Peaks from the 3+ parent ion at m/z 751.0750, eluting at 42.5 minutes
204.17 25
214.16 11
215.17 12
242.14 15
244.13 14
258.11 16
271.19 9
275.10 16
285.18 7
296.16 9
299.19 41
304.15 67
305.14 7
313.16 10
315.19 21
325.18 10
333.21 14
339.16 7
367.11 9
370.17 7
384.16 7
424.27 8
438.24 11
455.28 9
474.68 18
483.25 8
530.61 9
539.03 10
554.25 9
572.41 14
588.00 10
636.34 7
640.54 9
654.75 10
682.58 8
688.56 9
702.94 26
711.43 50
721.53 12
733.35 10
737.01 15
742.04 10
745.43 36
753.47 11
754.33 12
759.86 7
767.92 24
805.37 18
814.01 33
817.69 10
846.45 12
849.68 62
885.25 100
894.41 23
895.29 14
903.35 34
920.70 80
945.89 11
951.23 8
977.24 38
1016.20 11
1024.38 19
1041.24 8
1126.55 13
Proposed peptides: {"GLQLAAAQGGIQPGMVAIRDER": "confident, 99%"}
Elemental formula: C95H163N31O30S; Calculated mass: 2250.1903 Da; Backbone bonds with an ion: 11 of 21; From protein: Uncharacterized aminotransferase YcbU (ycbU, P42253); Residues: 300-321; Protein's organism: Bacillus subtilis; Precursor neutral mass: 2250.203 Da
Fragment ions: 271.19 [a3] | 299.19 [b3] | 304.15 [y2] | 384.16 [a4] | 455.28 [a5] | 483.25 [b5] | 554.25 [b6] | 572.41 [y10^2] | 636.34 [y11^2] | 721.53 [y13^2] | 745.43 [parent-H2O^3] | 753.47 [b8] | 814.01 [y15^2] | 849.68 [y16^2] | 885.25 [y17^2] | 920.70 [y18^2] | 977.24 [y19^2] | 1041.24 [y20^2] | 1126.55 [y10-NH3]

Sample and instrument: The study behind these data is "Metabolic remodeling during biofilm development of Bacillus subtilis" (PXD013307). The sample originates from Bacillus subtilis subsp. subtilis NCIB 3610 = ATCC 6051 = DSM 10. Sample conditions: strain: NCIB 3610; material: pellicle biofilm cells; time: 28 h. Cleaved with trypsin. Frag. method: HCD. MS2 resolution: low (0.5 m/z tolerance).